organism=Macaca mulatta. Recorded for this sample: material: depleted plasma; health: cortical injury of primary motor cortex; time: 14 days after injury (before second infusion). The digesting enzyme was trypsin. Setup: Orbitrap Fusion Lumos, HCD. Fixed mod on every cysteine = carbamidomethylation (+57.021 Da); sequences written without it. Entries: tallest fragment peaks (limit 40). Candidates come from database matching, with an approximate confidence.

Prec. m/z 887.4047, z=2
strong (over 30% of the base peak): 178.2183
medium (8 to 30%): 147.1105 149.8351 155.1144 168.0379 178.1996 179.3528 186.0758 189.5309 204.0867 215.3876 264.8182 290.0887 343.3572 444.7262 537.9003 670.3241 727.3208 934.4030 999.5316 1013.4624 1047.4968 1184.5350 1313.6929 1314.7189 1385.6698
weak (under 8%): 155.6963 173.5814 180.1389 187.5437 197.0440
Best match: TCQSLHINEVCQER - about even
Peak identities: 1184.5350 (y9) | 934.4030 (y7) | 1047.4968 (y8) | 727.3208 (b6)